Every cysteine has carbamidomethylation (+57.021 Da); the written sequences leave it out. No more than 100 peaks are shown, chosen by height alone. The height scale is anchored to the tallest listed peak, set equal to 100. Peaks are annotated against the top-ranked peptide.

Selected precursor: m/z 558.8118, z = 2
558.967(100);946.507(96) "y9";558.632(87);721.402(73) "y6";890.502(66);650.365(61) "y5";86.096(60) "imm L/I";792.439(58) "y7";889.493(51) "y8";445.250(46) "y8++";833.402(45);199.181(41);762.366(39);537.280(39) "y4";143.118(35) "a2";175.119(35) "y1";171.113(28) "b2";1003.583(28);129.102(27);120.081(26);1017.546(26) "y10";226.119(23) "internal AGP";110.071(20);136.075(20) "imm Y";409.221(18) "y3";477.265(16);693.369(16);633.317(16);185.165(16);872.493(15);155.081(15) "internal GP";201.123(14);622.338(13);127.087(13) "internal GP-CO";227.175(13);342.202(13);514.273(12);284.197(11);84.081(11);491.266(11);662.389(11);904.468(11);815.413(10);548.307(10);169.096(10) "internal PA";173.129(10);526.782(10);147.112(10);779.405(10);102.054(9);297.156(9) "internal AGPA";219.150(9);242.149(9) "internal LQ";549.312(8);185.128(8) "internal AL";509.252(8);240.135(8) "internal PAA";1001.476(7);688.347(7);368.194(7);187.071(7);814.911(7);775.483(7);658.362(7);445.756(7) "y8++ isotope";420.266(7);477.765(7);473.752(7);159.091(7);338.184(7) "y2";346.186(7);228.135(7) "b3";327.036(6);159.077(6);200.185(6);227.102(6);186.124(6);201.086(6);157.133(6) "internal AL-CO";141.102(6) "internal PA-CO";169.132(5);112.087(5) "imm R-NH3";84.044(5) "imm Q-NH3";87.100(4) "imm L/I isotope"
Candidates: {"VAGPAALQAYR": "99%"}
PTMs: none; Chemical formula: C50H81N15O14; Explained intensity: 47%; Protein match: mRNA export factor GLE1 (TGME49_259172, S8F7B2); Taxon: Toxoplasma gondii; Order not shown by the fragments: none

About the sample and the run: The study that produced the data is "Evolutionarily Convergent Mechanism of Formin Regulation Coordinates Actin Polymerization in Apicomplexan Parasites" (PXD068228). The sample material stems from Toxoplasma gondii ME49. The sample: strain: ME49; extract: in-gel tryptic digest. Digested with trypsin. Instrument used: Orbitrap Eclipse.